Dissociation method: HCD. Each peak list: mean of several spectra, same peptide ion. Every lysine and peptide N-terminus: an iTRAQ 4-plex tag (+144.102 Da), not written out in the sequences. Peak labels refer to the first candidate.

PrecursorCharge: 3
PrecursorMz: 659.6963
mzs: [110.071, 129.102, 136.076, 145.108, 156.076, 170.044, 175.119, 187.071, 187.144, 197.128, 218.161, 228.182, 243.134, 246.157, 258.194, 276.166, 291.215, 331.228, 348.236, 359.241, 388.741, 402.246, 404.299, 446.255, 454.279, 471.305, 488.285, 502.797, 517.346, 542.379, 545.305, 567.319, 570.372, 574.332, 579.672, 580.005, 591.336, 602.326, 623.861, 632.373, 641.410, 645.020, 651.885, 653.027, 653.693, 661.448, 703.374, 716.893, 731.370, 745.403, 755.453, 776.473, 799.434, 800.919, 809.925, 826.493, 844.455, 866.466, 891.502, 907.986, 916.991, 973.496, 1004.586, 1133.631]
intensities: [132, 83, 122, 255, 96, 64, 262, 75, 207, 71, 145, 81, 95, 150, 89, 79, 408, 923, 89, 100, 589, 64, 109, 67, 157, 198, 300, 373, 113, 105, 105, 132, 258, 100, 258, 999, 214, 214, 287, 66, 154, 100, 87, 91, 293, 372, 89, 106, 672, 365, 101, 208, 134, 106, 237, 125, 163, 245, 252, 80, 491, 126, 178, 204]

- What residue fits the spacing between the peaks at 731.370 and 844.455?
  They sit 113.085 apart, and that matches leucine or isoleucine (L/I) (residue mass 113.084).

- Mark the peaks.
  145.108	tag ion
175.119	y1
187.071	EG internal
218.161	a1
243.134	LE internal
246.157	b1
276.166	y2
331.228	y4(2+)
359.241	b2
388.741	y5(2+)
446.255	y6(2+)
488.285	b3
502.797	y7(2+)
545.305	b4
567.319	y8(2+)
574.332	a5
602.326	b5
623.861	y9(2+)
653.693	parent-H2O(3+)
661.448	y4
703.374	a6
716.893	y11(2+)
731.370	b6
745.403	y12(2+)
776.473	y5
800.919	y13-H2O(2+)
809.925	y13(2+)
844.455	b7
866.466	y14(2+)
891.502	y6
973.496	b8
1004.586	y7
1133.631	y8

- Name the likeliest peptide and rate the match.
  1) TLEGGEIELDDKLTR, 0.99

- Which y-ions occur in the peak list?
  y1, y2, y4, y5, y6, y7, y8, y9, y11, y12, y13 and y14.

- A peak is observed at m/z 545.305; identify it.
  The ion b4 accounts for m/z 545.305: the first 4 residues (TLEG), charge 1+.

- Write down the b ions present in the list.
  b1, b2, b3, b4, b5, b6, b7 and b8.